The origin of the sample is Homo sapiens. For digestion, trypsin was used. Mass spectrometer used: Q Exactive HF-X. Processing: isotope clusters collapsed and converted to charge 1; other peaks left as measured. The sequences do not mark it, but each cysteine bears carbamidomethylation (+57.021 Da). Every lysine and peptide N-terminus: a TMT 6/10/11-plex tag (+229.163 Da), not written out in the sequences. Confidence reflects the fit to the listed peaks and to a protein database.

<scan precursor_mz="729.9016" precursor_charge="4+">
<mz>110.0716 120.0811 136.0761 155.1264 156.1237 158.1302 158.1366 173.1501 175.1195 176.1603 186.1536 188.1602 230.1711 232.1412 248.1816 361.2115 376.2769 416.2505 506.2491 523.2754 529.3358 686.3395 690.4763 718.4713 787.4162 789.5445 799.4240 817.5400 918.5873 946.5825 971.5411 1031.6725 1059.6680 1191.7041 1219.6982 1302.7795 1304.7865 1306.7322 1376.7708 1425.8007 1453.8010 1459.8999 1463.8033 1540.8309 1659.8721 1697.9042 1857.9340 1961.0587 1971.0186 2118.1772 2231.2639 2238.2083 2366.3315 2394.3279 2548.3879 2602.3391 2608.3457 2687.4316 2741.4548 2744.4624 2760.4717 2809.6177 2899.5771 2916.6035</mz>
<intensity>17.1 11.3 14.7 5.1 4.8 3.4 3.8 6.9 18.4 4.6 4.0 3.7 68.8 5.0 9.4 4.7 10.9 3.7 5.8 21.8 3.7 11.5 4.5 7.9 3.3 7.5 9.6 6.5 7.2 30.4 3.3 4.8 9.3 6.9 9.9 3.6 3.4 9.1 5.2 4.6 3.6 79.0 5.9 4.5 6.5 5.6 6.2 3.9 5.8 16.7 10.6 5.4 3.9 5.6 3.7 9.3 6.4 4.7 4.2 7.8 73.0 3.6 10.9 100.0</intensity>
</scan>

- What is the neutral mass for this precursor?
  In daltons, 2915.577, from (m/z − 1.00728) × 4.

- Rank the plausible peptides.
  * MKVELCSFSGYKIYPGHGR | 99%

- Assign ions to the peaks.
  * 110.0716 = imm H
* 120.0811 = imm F
* 136.0761 = imm Y
* 175.1195 = y1
* 230.1711 = tag ion
* 232.1412 = y2
* 361.2115 = b1
* 506.2491 = y5-NH3
* 523.2754 = y5
* 686.3395 = y6
* 690.4763 = a2
* 718.4713 = b2
* 789.5445 = a3
* 799.4240 = y7
* 817.5400 = b3
* 918.5873 = a4
* 946.5825 = b4
* 1031.6725 = a5
* 1059.6680 = b5
* 1191.7041 = a6
* 1219.6982 = b6
* 1306.7322 = b7
* 1376.7708 = y10
* 1425.8007 = a8
* 1453.8010 = b8
* 1463.8033 = y11
* 1540.8309 = b9
* 1697.9042 = y13
* 1857.9340 = y14
* 1971.0186 = y15
* 2118.1772 = b12
* 2231.2639 = b13
* 2366.3315 = a14
* 2394.3279 = b14
* 2548.3879 = b16
* 2916.6035 = p

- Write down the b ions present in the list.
  b1, b2, b3, b4, b5, b6, b7, b8, b9, b12, b13, b14 and b16.

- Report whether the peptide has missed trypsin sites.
  2, after K2 and K12.

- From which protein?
  Large ribosomal subunit protein eL24 (RPL24, P83731), residues 1 to 19.

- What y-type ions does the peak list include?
  y1, y2, y5, y6, y7, y10, y11, y13, y14 and y15.